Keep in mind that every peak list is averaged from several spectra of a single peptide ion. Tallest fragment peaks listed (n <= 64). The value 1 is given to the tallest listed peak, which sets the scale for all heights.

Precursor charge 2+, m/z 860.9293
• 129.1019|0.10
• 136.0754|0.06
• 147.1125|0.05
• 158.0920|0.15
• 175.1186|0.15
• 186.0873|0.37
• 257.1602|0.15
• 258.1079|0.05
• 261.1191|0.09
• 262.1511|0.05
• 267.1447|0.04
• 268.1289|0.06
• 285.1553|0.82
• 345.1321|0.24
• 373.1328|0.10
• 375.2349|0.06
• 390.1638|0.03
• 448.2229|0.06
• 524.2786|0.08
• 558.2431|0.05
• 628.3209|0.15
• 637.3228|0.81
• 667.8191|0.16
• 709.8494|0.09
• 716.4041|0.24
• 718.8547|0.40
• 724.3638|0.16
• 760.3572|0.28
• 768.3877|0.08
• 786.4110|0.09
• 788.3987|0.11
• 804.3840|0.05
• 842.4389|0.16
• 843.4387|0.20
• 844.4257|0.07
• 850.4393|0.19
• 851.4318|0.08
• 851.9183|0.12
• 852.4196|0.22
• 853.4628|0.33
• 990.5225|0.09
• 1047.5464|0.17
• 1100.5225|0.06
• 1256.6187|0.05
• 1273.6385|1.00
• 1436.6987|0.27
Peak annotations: 175.1186 is y1 +R; 262.1511 is y2 +S; 375.2349 is y3 +L; 716.4041 is y7; 853.4628 is y8 +H; 990.5225 is y9 +H; 1047.5464 is y10 +G; 524.2786 is y10(2+); 1273.6385 is y12 +PE; 637.3228 is y12(2+); 1436.6987 is y13 +Y; 718.8547 is y13(2+); 768.3877 is y14(2+) +V; 186.0873 is b2 +NA; 285.1553 is b3 +V; 448.2229 is b4 +Y; 1256.6187 is y12-NH3; 628.3209 is y12-H2O(2+); 709.8494 is y13-H2O(2+); 267.1447 is b3-H2O; 268.1289 is b3-NH3; 158.0920 is a2; 257.1602 is a3; 851.9183 is p-H2O(2+); 852.4196 is p-NH3(2+); 261.1191 is internal YP; 390.1638 is internal YPE; 558.2431 is internal PEGHH; 136.0754 is immonium Y
Likeliest peptide: NAVYPEGHHGNAVLSR (confidence 99%)
PTMs: none | Elemental formula: C74H113N25O23 | Explained intensity: 74% | Bond coverage: 10 of 15 | Source protein: Uncharacterized protein YbhP (ybhP, P0AAW1)

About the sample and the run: The sample derives from Escherichia coli. Fragment ions were generated by HCD.